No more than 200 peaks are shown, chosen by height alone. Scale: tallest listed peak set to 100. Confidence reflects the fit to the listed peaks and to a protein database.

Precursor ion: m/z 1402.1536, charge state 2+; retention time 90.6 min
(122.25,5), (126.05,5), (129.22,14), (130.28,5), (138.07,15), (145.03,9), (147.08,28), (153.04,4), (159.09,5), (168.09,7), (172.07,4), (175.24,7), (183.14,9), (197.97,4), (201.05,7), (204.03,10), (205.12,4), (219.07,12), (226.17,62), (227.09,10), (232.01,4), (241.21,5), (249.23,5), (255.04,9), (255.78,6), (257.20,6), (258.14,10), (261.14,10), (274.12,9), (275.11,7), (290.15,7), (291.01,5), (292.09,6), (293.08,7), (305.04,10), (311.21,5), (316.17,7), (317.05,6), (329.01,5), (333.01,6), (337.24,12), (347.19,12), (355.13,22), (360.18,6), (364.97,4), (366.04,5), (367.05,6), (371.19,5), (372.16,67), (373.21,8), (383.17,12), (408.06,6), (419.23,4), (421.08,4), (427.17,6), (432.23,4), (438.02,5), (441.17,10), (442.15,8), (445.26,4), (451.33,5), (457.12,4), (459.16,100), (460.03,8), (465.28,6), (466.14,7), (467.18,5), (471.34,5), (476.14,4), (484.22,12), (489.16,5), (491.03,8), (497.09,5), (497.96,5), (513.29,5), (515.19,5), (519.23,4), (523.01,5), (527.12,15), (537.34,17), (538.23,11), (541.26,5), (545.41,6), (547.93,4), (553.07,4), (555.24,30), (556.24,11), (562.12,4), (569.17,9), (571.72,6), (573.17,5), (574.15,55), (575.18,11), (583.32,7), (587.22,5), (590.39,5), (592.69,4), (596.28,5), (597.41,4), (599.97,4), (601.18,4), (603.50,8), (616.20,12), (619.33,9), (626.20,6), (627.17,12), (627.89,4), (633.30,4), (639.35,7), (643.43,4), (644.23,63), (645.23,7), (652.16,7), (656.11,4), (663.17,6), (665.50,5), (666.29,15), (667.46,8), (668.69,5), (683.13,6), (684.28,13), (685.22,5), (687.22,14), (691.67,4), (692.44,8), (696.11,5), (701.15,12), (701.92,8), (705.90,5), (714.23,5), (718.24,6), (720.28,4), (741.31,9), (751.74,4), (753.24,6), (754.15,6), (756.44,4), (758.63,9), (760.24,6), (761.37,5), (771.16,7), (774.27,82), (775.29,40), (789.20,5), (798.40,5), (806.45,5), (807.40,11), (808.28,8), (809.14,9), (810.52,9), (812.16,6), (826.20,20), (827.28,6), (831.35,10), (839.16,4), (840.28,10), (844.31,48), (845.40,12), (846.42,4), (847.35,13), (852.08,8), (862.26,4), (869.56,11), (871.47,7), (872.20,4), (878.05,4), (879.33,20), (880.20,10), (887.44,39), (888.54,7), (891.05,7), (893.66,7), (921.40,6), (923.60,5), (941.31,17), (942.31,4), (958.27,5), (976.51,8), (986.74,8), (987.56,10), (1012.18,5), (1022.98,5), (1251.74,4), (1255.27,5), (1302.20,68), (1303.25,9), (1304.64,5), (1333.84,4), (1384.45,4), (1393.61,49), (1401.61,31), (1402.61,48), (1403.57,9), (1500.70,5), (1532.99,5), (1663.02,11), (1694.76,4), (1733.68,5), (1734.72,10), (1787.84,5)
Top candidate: EAPKEEC(+57.02)PEAMEVETSVISIDSPQK [99%]
Molecular formula: C117H191N29O46S2
Theoretical neutral mass: 2802.2939 Da
Cleavages seen: 14 of 24
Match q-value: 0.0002
Residues the ladder does not order: E1-A2, P3-E5, E9-V13, E14-V17
Peak identities: 147.08 y1, 183.14 b2-18, 201.05 b2, 258.14 y2-17, 275.11 y2, 355.13 y3-17, 372.16 y3, 373.21 y3 isotope, 408.06 b4-18, 441.17 y4-18, 459.16 y4, 460.03 y4 isotope, 527.12 a5, 555.24 b5, 574.15 y5, 575.18 y5 isotope, 666.29 b6-18, 667.46 b6-18 isotope, 684.28 b6, 685.22 b6 isotope, 687.22 y6, 774.27 y7, 775.29 y7 isotope, 826.20 b7-18, 844.31 b7, 845.40 b7 isotope, 887.44 y8, 888.54 y8 isotope, 941.31 b8, 942.31 b8 isotope, 1302.20 y23(2+), 1384.45 b12-17, 1500.70 b13

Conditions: The sample analysed here came from Mus musculus. Experimental condition: material: foetal testis; time: embryonic day 16.5; genotype: wild type; treatment: benzonase; extract: anti-HA immunoprecipitation. Protein cleavage by trypsin. Fragmentation: HCD; instrument: Orbitrap Fusion Lumos. Expect fragment mass errors of up to 0.5 m/z.